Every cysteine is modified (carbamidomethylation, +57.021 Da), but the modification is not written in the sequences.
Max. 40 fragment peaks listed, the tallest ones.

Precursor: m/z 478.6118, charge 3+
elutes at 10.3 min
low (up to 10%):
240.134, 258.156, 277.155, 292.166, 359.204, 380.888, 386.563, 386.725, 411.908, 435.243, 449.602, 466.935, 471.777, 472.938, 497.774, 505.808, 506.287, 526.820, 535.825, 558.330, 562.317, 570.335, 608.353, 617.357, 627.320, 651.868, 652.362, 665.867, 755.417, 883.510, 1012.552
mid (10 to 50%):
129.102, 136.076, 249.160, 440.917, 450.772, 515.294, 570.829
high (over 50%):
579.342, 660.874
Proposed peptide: LYKEKKERPRS
Reliability: 99%
Mods: none | Molecular formula: C63H108N20O18 | Mass error: -1.0 ppm | Cleavages seen: 7 of 10 | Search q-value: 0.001 | Protein match: Small ribosomal subunit protein uS12 (LOC113494599, A0A7E5VKI7) | Specificity: one end was not made by the enzyme
Marked peaks:
* 136.076 = Imm-Y
* 249.160 = a2
* 258.156 = y4++
* 277.155 = b2
* 292.166 = internal-YK
* 359.204 = y3
* 386.563 = y9+++
* 386.725 = y6++
* 440.917 = y10+++
* 450.772 = y7++
* 472.938 = precursor-NH3+++
* 506.287 = y8-H2O++
* 515.294 = y8++
* 570.335 = y9-H2O++
* 570.829 = y9-NH3++
* 579.342 = y9++
* 627.320 = y5-NH3
* 651.868 = y10-H2O++
* 652.362 = y10-NH3++
* 660.874 = y10++
* 755.417 = y6-NH3
* 883.510 = y7-NH3
* 1012.552 = y8-NH3

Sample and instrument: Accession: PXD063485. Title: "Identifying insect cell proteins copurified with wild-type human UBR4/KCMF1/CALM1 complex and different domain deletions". The sample material stems from Trichoplusia ni. Experimental condition: strain: High Five cells; material: purified recombinant human UBR4/KCMF1/CALM1 complex with copurified insect proteins; extract: HisTrap affinity and size-exclusion purification. Proteins were subjected to digestion with Asp-N. Spectra were acquired by HCD fragmentation; the instrument was Orbitrap Exploris 480.